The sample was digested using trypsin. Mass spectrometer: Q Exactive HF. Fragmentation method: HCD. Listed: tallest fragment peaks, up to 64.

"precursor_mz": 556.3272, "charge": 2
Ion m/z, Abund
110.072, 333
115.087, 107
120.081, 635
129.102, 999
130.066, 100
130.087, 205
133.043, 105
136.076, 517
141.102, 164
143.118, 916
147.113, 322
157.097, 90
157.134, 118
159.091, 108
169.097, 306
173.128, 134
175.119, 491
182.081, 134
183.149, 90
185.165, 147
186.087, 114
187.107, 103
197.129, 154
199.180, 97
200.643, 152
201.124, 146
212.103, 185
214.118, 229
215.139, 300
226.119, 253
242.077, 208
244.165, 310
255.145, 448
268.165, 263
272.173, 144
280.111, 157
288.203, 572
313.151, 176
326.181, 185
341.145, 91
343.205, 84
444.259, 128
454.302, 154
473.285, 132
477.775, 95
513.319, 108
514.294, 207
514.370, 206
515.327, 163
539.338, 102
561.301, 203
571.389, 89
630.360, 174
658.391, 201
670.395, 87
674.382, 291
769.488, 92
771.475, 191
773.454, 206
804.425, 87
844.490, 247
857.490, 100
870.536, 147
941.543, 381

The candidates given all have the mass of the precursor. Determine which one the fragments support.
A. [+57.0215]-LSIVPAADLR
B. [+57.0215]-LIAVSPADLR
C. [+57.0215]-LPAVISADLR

C

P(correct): 85%
Matched peaks: 175.119 y1; 288.203 y2; 561.301 y5; 674.382 y6; 773.454 y7; 844.490 y8; 941.543 y9; 268.165 b2; 143.118 a1